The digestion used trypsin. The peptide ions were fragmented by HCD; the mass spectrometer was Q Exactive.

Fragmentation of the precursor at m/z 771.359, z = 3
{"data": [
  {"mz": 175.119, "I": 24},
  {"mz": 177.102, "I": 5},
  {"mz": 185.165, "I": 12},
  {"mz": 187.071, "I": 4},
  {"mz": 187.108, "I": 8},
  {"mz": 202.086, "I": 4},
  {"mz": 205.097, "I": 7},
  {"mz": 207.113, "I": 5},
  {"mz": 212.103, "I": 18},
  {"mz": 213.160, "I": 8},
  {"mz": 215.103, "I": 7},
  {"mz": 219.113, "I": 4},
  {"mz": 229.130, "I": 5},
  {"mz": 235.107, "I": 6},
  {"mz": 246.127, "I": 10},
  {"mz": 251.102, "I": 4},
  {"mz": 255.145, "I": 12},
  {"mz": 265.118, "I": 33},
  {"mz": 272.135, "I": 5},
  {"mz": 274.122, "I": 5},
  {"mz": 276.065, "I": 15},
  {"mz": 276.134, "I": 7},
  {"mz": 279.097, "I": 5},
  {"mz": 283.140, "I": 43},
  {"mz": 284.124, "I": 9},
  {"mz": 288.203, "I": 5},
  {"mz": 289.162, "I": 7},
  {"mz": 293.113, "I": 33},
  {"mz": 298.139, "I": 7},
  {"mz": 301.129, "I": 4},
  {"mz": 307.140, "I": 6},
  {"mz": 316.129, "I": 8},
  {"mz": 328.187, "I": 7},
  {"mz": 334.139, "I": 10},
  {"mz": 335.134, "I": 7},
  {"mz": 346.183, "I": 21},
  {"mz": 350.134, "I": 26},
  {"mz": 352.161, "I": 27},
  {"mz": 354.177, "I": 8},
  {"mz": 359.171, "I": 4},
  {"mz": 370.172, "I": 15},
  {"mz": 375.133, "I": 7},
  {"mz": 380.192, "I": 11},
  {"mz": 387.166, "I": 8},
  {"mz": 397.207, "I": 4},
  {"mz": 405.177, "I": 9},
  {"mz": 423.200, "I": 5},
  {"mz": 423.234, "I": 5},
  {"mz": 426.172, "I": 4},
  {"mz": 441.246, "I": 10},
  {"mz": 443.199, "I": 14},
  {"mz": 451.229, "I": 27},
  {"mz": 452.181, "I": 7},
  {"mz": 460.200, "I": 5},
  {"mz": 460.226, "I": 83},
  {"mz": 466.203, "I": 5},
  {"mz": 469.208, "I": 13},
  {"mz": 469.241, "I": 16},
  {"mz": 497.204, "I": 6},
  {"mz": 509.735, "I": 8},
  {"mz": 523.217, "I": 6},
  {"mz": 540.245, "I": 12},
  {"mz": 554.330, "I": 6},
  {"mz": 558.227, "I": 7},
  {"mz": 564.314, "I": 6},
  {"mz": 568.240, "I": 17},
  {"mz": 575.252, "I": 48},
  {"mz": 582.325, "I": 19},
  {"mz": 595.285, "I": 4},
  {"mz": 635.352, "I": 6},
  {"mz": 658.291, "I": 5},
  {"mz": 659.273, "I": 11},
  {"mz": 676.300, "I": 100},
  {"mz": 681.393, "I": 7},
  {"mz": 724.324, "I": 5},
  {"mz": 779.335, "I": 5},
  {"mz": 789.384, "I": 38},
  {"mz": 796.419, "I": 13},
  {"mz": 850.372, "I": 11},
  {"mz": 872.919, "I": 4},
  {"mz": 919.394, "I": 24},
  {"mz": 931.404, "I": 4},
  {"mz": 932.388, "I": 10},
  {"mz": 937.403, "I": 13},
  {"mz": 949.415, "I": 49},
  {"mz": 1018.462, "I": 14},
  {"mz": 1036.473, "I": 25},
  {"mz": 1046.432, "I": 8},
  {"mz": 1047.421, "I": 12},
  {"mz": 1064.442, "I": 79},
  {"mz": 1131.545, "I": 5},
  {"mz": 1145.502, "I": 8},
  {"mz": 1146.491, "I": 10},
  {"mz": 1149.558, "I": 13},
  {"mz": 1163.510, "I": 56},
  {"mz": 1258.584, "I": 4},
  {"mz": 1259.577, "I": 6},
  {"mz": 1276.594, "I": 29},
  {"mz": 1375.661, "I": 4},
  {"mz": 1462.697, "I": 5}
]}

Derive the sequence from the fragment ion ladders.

Neutral precursor mass: 2311.055 Da, from m/z 771.359 at charge 3+.

Series: y; read from: C-terminus; start: water plus a proton (19.018):
y1 175.119: +156.101 = R
y2 289.162: +114.043 = N
y3 346.183: +57.021 = G
y4 460.226: +114.043 = N
y5 575.252: +115.026 = D
y6 676.300: +101.048 = T
y7 789.384: +113.084 = L/I
y8 949.415: +160.031 = C(+57.02)
y9 1064.442: +115.027 = D
y10 1163.510: +99.068 = V
y11 1276.594: +113.084 = L/I
y12 1375.661: +99.067 = V
y13 1462.697: +87.036 = S
Gap from the last y ion to MH+: 849.37 = residues not identified by this step

b ions read from the N-terminal end; the starting point is a proton (1.007):
b2 293.113: +292.106 = a mass that would fit E + Y
b3 350.134: +57.021 = G
b4 497.204: +147.070 = F
b5 568.240: +71.036 = A
b ion 779.335: +211.095 = a mass that would fit N + P
b ion 850.372: +71.037 = A
b ion 937.403: +87.031 = S
b ion 1036.473: +99.070 = V
b ion 1149.558: +113.085 = L/I

Partial sequence: (292.106 Da)GFA(211.095 Da)ASVLVDC[Carbamidomethyl]LTDNGNR. Each L may be isoleucine.

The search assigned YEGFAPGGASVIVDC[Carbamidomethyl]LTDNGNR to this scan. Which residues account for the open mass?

The gap of 292.106 is YE, calculated 292.106.
The gap of 211.095 is PGG, calculated 211.096.
Calculated mass 2311.054 Da; observed 2311.055 Da.

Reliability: confident, 99%
Fragment ions: y_1 +R (175.119), y_2 +N (289.162), y_3 +G (346.183), y_4 +N (460.226), y_5 +D (575.252), y_6 +T (676.300), y_7 +L (789.384), y_8 +C[Carbamidomethyl] (949.415), y_9 +D (1064.442), y_10 +V (1163.510), y_11 +I (1276.594), y_12 +V (1375.661), y_13 +S (1462.697), y_17^2 (872.919), b_2 +YE (293.113), b_3 +G (350.134), b_4 +F (497.204), b_5 +A (568.240), b_8 +PGG (779.335), b_9 +A (850.372), b_10 +S (937.403), b_11 +V (1036.473), b_12 +I (1149.558), y_2-NH3 (272.135), y_4-NH3 (443.199), y_5-NH3 (558.227), y_6-H2O (658.291), y_6-NH3 (659.273), y_8-H2O (931.404), y_8-NH3 (932.388), y_8-H2O^2 (466.203), y_9-H2O (1046.432), y_9-NH3 (1047.421), y_10-H2O (1145.502), y_10-NH3 (1146.491), y_11-H2O (1258.584), y_11-NH3 (1259.577), b_10-H2O (919.394), b_11-H2O (1018.462), b_12-H2O (1131.545), a_2 (265.118), a_4 (469.208), a_5 (540.245), internal-GF-CO (177.102), internal-VI-CO (185.165), internal-EG (187.071), internal-SV (187.108), internal-GF (205.097), internal-PGG (212.103), internal-VI (213.160), internal-VD (215.103), internal-FA (219.113), internal-C[Carbamidomethyl]L-CO (246.127), internal-C[Carbamidomethyl]L (274.122), internal-DC[Carbamidomethyl] (276.065), internal-GFA (276.134), internal-APGG (283.140), internal-EGF-H2O (316.129), internal-IVD (328.187), internal-EGF (334.139), internal-PGGAS (370.172), internal-VDC[Carbamidomethyl] (375.133), internal-EGFA (405.177), internal-PGGASV (469.241)